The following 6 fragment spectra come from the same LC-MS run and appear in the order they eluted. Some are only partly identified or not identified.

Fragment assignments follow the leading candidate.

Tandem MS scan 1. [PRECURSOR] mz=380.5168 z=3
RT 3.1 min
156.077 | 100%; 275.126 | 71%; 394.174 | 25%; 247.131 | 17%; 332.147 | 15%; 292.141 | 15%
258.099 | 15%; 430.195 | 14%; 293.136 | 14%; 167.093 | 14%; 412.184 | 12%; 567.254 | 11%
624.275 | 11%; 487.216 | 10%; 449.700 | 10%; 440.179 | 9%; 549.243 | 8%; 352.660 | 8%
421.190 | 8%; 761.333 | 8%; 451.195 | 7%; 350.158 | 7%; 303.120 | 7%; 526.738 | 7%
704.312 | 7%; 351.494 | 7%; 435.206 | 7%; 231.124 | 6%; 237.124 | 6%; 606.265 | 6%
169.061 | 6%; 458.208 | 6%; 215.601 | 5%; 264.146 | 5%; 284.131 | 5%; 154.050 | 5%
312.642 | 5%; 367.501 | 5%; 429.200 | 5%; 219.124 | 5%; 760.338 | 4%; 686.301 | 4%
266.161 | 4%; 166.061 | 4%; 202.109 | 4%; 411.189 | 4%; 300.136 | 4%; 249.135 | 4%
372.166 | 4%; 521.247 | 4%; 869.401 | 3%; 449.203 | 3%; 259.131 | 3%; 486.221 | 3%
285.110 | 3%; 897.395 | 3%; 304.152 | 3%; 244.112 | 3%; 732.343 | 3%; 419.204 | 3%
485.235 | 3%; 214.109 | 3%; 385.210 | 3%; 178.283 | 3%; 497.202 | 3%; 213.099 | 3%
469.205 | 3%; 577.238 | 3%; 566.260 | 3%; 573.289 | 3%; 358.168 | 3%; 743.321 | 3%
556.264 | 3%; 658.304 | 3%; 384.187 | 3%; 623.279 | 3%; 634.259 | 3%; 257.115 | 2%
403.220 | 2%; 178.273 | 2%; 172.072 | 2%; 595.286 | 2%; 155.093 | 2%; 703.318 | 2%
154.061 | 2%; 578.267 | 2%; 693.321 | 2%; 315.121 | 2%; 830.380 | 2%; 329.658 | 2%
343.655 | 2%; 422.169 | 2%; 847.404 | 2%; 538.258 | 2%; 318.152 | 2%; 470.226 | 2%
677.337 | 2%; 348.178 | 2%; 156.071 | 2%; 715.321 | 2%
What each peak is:
y1 +H: 156.077
y2 +H: 293.136
y3 +H: 430.195
y3++: 215.601
y4 +H: 567.254
y4++: 284.131
y5 +H: 704.312
y5++: 352.660
y6++ +H: 421.190
b5: 573.289
b7 +HH: 847.404
y2-H2O: 275.126
y3-H2O: 412.184
y4-H2O: 549.243
Proposed peptides:
#1 [Carbamyl]-LAAHHHHHH (fairly high, 90%)

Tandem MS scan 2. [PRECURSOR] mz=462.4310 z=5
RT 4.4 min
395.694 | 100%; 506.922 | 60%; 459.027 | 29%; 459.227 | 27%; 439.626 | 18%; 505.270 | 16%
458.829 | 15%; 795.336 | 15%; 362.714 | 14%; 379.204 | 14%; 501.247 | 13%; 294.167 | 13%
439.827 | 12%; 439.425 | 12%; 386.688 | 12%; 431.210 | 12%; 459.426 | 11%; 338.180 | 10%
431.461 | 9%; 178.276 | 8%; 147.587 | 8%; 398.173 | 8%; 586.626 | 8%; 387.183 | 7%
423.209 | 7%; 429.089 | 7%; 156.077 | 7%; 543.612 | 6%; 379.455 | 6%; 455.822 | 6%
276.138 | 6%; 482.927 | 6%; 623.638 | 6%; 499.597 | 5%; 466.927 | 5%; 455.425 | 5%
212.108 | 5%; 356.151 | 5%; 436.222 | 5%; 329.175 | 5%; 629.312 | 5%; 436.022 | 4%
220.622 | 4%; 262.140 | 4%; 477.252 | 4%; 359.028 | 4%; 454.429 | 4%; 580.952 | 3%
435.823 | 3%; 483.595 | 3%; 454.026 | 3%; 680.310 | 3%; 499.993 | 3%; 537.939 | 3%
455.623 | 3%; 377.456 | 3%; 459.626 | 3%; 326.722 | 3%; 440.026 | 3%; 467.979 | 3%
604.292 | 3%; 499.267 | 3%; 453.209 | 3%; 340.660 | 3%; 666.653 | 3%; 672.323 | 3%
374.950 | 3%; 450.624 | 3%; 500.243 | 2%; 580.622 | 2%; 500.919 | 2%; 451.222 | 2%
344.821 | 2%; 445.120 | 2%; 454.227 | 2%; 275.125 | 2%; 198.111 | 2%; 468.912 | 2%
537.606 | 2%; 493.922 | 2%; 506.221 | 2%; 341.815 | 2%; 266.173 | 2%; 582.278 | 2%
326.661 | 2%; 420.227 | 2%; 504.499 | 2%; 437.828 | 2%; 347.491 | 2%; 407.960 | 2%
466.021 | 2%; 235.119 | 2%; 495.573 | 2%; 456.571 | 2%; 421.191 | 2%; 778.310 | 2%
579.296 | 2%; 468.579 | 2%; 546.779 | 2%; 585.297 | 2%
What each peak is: no ion series assigned
Proposed peptides: unknown

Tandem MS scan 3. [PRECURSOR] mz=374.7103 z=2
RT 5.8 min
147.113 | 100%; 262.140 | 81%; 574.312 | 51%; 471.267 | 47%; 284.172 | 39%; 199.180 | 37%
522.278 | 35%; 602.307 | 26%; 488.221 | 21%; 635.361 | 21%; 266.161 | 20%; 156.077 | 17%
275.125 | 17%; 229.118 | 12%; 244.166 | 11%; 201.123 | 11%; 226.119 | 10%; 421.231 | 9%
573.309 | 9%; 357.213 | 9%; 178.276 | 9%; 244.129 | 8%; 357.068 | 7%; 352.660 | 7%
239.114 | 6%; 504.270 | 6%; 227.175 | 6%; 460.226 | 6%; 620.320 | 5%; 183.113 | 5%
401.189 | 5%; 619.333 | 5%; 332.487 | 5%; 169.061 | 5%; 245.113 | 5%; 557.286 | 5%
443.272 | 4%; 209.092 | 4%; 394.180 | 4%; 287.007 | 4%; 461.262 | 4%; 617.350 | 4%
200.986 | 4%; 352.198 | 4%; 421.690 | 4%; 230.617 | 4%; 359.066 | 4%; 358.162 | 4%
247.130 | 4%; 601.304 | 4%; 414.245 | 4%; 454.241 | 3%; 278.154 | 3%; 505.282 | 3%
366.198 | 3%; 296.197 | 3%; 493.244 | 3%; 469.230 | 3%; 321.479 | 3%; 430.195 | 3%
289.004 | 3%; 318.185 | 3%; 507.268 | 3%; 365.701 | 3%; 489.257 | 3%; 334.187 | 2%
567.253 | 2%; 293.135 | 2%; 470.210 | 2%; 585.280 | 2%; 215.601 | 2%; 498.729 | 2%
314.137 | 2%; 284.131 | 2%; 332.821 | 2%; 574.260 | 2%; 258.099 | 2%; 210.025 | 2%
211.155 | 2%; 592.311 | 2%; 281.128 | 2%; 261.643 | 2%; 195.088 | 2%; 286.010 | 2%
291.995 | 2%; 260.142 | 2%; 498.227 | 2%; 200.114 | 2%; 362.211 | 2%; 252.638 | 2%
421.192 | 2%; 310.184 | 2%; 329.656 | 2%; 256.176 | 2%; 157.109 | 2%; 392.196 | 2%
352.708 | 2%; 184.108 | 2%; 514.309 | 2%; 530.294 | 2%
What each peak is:
y1 +K: 147.113
y2 +M: 278.154
y4 +GG: 392.196
y5 +T: 493.244
y6 +V: 592.311
b2 +RV: 256.176
b4 +TG: 414.245
b5 +G: 471.267
b6 +M: 602.307
y2-H2O: 260.142
b5-NH3: 454.241
b6-NH3: 585.280
a5: 443.272
a6: 574.312
precursor-H2O++: 365.701
precursor-NH3++: 366.198
Proposed peptides:
#1 RVTGGMK (high, 98%)

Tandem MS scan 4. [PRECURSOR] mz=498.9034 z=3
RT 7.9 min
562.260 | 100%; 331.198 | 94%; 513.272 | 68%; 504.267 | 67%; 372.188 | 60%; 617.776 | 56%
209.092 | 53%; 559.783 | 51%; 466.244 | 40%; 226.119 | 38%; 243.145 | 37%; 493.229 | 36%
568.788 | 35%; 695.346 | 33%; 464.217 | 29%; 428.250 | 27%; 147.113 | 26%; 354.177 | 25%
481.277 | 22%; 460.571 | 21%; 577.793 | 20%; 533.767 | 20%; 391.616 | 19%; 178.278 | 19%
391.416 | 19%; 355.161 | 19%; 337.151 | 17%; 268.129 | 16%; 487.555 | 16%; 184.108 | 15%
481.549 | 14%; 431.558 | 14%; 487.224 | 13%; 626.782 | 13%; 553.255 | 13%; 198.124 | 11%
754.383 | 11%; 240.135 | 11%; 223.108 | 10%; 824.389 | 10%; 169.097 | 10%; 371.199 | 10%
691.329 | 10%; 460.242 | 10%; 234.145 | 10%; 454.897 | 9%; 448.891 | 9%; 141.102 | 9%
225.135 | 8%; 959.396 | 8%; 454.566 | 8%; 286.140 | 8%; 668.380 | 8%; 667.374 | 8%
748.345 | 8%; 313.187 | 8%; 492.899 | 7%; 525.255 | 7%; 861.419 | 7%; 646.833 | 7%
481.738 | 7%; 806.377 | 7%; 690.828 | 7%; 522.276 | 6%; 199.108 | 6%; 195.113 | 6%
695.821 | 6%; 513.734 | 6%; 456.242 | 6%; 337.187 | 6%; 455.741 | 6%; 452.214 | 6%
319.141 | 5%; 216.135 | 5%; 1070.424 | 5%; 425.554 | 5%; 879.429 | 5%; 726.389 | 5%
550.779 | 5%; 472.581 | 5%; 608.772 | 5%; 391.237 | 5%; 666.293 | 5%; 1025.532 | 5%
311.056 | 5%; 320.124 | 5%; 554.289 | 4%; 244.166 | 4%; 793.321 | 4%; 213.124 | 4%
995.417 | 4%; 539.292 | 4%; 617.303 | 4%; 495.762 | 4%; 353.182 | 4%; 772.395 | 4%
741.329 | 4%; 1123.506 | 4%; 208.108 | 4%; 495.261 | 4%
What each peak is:
y1 +K: 147.113
y2 +S: 234.145
y3 +P: 331.198
y6 +RSS[Phospho]: 741.329
y9++ +GVE: 513.734
y10 +P: 1123.506
y10++: 562.260
y11++ +E: 626.782
y12++ +K: 690.828
b2 +NK: 243.145
b3 +E: 372.188
b8++: 455.741
y2-H2O: 216.135
y3-H2O: 313.187
y7-H3PO4: 772.395
y10-H3PO4: 1025.532
y10-H3PO4++: 513.272
y10-H2O++: 553.255
y11-H3PO4++: 577.793
y11-H2O++: 617.776
b2-H2O: 225.135
b2-NH3: 226.119
b3-H2O: 354.177
b3-NH3: 355.161
b4-NH3: 452.214
b10-H3PO4++: 533.767
precursor-H3PO4+++: 466.244
precursor-H2O+++: 492.899
precursor-NH3+++: 493.229
internal-GVE-H2O: 268.129
internal-GVE: 286.140
internal-PGVER: 539.292
b8++ 13C: 456.242
y12++ 13C: 691.329
Proposed peptides:
#1 NKEPGVERSS[Phospho]PSK (medium, 80%)
#2 NKEPGVERS[Phospho]SPSK (very low, 15%)
Localization is not certain.

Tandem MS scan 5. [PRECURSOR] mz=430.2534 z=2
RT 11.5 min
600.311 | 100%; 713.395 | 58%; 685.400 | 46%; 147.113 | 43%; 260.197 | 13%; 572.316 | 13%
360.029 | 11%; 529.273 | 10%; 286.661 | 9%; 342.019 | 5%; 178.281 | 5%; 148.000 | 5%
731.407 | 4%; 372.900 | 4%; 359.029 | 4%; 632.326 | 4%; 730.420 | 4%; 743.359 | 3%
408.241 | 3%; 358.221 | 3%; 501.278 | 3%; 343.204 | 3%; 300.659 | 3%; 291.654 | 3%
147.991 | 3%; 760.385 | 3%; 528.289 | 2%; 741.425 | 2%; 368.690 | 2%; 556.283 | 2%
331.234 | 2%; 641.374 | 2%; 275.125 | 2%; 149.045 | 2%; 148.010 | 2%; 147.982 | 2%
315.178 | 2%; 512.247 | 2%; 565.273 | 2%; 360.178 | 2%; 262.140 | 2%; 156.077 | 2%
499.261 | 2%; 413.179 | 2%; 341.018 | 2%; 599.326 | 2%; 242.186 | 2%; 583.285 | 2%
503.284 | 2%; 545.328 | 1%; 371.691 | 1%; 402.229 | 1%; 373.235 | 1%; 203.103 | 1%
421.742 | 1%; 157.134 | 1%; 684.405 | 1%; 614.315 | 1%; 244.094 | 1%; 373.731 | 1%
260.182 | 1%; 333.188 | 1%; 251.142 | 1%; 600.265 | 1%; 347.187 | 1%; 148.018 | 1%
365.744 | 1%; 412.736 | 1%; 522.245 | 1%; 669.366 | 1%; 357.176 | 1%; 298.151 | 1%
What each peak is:
y1 +K: 147.113
y2 +I: 260.197
b2 +[Carbamyl]-EA: 244.094
b3 +L: 357.176
b5 +SR: 600.311
b5++: 300.659
b6 +I: 713.395
y2-H2O: 242.186
b5-NH3: 583.285
b5-H2O++: 291.654
a5: 572.316
a6: 685.400
precursor-NH3++: 421.742
Proposed peptides:
#1 [Carbamyl]-EALSRIK (very low, 30%)
#2 TGRDVAIK (very low, 15%)

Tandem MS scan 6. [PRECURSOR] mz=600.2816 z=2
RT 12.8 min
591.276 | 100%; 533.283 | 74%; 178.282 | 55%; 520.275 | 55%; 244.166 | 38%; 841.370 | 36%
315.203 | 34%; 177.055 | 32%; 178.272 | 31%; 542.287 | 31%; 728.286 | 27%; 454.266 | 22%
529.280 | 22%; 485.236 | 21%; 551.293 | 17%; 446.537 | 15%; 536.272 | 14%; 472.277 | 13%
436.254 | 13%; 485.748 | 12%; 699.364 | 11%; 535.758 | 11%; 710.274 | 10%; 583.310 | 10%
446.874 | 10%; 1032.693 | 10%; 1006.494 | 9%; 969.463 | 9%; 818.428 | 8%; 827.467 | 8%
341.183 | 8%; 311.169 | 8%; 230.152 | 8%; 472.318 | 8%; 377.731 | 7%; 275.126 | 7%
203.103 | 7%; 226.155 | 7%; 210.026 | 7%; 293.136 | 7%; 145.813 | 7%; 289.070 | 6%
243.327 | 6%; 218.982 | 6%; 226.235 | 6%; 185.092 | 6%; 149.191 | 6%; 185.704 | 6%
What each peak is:
y2 +PK: 244.166
y6: 728.286
y7 +L: 841.370
y8 +K: 969.463
y8++: 485.236
y9++ +T: 535.758
b4: 472.277
y2-H2O: 226.155
y6-H2O: 710.274
b3-H2O: 341.183
b4-H2O: 454.266
b5-H2O: 583.310
a2: 203.103
precursor-H3PO4++: 551.293
precursor-H2O++: 591.276
Proposed peptides:
#1 ETKLESTS[Phospho]PK (fairly high, 90%)

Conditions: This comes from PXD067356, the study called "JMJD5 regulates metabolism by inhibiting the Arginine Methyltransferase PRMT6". Organisms in this study: Homo sapiens and Mus musculus. Cleaved with trypsin. Instrument and fragmentation method: Orbitrap Fusion Lumos, HCD.